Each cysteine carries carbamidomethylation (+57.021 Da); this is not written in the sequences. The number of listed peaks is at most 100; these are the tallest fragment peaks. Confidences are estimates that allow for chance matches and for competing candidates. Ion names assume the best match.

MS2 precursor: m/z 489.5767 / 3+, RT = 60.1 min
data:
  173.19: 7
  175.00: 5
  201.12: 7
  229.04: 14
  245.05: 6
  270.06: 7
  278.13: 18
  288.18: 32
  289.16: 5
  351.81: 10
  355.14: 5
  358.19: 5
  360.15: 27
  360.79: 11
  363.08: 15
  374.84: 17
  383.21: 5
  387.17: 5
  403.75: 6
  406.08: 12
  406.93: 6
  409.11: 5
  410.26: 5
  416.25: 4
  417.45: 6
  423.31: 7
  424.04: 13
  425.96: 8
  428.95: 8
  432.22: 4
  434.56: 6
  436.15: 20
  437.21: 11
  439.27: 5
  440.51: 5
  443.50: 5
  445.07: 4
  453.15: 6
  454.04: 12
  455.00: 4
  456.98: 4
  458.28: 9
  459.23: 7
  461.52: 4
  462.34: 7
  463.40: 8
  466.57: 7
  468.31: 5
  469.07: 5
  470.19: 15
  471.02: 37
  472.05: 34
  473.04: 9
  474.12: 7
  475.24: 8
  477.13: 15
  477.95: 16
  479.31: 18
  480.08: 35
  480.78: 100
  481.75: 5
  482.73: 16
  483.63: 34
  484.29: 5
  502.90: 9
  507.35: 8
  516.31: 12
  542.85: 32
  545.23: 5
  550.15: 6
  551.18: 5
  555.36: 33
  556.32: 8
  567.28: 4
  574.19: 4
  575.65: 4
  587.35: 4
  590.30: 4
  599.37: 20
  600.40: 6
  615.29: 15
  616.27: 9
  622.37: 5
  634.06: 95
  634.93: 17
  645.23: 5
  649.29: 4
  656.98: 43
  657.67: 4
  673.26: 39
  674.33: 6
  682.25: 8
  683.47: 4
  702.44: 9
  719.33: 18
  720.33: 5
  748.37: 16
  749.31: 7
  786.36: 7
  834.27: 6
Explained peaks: [(175.00, "y1"), (436.15, "y3"), (622.37, "y4"), (719.33, "y5"), (360.15, "y5^2"), (834.27, "y6"), (542.85, "y8^2"), (599.37, "y9^2"), (656.98, "y10^2"), (270.06, "b3"), (383.21, "b4"), (748.37, "b7"), (374.84, "b7^2"), (516.31, "b9^2"), (615.29, "b6-H2O"), (507.35, "b9-H2O^2"), (483.63, "parent-H2O^3"), (720.33, "y5 iso1"), (749.31, "b7 iso1")]
Top candidate: GPDILHDPWFNR
How sure: 99%
Modified residues: none | Formula: C68H95N19O18 | Intensity explained: 24% | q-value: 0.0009 | Precursor neutral mass: 1465.708 Da | Order taken from the database: G1-P2, L5-H6, F10-N11

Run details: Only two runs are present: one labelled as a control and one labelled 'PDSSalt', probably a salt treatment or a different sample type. The digestion used trypsin. How were the ions fragmented? By CID. Expect fragment mass errors of up to 0.5 m/z.